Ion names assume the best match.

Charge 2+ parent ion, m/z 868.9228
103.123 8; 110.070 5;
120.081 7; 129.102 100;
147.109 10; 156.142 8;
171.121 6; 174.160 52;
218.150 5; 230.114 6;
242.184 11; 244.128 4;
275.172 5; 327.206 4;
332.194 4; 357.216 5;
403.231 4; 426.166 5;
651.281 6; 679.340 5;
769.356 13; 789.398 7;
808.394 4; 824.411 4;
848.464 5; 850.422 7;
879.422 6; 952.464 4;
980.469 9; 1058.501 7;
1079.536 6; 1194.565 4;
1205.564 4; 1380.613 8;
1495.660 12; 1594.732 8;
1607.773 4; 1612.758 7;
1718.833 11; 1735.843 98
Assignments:
218.150: y2
332.194: y3
403.231: y4
679.340: y6
808.394: y7
879.422: y8
980.469: y9
1079.536: y10
1194.565: y11
1380.613: y13
1495.660: y14
242.184: b2
357.216: b3
1058.501: b10
1205.564: b11
129.102: y1-H2O
120.081: imm(F)
Best match: KLS[Formyl]GEDVTAEFEANAK
How sure: very likely
Lower-ranked matches: nothing close
Modified residues: formylation on S3 | Calculated monoisotopic mass: 1735.8265 Da | Error: +2.6 ppm | Bonds covered: 12 of 15 | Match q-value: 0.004 | Observed mass: 1735.831 Da | Order not shown by the fragments: K1-L2, G4-E5, A15-K16

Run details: Proteins were proteolysed with trypsin.